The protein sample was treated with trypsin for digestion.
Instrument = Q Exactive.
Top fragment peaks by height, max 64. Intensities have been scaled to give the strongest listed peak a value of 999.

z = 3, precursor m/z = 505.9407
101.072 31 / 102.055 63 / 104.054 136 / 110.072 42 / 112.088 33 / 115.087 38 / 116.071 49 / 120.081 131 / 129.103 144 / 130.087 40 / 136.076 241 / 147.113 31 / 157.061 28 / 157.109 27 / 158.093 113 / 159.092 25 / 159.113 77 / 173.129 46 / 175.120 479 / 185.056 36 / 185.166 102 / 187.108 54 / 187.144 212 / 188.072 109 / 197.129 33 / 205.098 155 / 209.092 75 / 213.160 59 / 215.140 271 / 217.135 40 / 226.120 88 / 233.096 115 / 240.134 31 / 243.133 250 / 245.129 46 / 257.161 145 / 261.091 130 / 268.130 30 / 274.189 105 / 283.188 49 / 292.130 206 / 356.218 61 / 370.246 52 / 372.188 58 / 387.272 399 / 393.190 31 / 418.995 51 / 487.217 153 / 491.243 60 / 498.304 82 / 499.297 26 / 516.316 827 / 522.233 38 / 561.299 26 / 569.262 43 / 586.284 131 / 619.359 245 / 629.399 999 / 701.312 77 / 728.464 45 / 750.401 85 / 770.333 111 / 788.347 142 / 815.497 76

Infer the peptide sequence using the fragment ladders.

At charge 3+, a precursor m/z of 505.9407 gives a neutral mass of 1514.800 Da.

Take water plus a proton (19.018) as the start and read the y series from the C-terminus:
y1 175.120: +156.102 = R
y2 274.189: +99.069 = V
y3 387.272: +113.083 = L/I
y4 516.316: +129.044 = E
y5 629.399: +113.083 = L/I
y6 728.464: +99.065 = V
y7 815.497: +87.033 = S
MH+ exceeds the last y ion by 700.31, corresponding to a gap, not read here

Reading the b ions from the N-terminus, with a proton (1.007) as the start:
b 372.188: +371.181 = a gap, not read here
b 487.217: +115.029 = D
b 586.284: +99.067 = V
b 701.312: +115.028 = D
b 788.347: +87.035 = S

That gives <gap 371.181>DVDSVLELVR; these steps do not settle the rest. I and L are not distinguished.

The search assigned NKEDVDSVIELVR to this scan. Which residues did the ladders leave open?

Gap 371.181 -> NKE (371.180)
Calculated mass 1514.794 Da; observed 1514.800 Da.

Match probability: 0.99
Peak identities:
102.055 imm(E)
112.088 imm(R-NH3)
157.109 y(1)-H2O
158.093 y(1)-NH3
159.113 internal-SV-CO
175.120 y(1)
185.166 internal-VI-CO
187.108 internal-SV
213.160 internal-VI
215.140 internal-IE-CO
226.120 b(2)-NH3
243.133 internal-IE
257.161 y(2)-NH3
274.189 y(2)
356.218 internal-IEL
370.246 y(3)-NH3
372.188 b(3)
387.272 y(3)
487.217 b(4)
498.304 y(4)-H2O
516.316 y(4)
569.262 b(5)-NH3
586.284 b(5)
629.399 y(5)
701.312 b(6)
728.464 y(6)
770.333 b(7)-H2O
788.347 b(7)
815.497 y(7)